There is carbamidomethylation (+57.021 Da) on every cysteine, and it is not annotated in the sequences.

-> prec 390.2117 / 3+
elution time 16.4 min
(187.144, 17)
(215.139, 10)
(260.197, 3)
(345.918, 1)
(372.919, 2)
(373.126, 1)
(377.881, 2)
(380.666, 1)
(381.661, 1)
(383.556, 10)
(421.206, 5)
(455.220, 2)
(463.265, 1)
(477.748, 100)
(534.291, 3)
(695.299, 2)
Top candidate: TILGHEEEIK (prob. 0.90)
Mods: none; Elemental formula: C51H85N13O18; Theoretical neutral mass: 1167.6136 Da; Precursor mass error: -0.2 ppm; Explained intensity: 87%; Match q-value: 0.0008; Protein match: Arginine deiminase (arcA, P63553); Location: 98-107; Protein's organism: Staphylococcus aureus; Measured neutral mass: 1167.613 Da
Ions assigned:
* 187.144 = a2+
* 215.139 = b2+
* 260.197 = y2+
* 421.206 = y7++
* 455.220 = b8++
* 477.748 = y8++
* 534.291 = y9++

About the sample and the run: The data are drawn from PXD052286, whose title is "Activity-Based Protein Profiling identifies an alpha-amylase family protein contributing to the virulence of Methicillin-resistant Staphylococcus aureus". Biological source: Staphylococcus aureus. Recorded for this sample: strain: USA300 JE2; material: cells; medium: tryptic soy agar with 100 mM MgCl2; time: 24 h growth; extract: streptavidin enrichment of probe-labelled proteins. Enzyme: trypsin. Instrument: LTQ Orbitrap (fragmentation by CID).